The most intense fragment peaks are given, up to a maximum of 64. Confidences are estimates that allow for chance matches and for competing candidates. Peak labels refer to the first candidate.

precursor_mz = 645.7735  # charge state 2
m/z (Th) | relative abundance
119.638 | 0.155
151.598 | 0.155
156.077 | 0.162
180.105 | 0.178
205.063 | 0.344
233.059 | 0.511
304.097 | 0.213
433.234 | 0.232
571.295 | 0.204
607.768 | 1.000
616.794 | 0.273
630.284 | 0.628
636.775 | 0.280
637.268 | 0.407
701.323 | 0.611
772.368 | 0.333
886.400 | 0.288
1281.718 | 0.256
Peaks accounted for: 156.08 [y1] | 205.06 [a2] | 233.06 [b2] | 304.10 [b3] | 630.28 [y6] | 636.78 [precursor-H2O(2+)] | 637.27 [precursor-NH3(2+)] | 701.32 [y7] | 772.37 [y8] | 886.40 [y9]
Rank 1: C[Carboxymethyl]AATNAAGTTQSH
ID confidence: very strong, 99%
Alternatives: none found
Calculated mass: 1289.5306 Da | Precursor mass error: +1.4 ppm | From protein: Basement membrane-specific heparan sulfate proteoglycan core protein (Hspg2, Q05793) | Protein's organism: Mus musculus | Measured neutral mass: 1289.532 Da | Termini: one end was not made by the enzyme | Order taken from the database: C1-A2, G8-S12

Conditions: Source organism: Mus musculus. The peptides come from proteins digested with trypsin. Measurements were performed with Orbitrap Fusion as the instrument.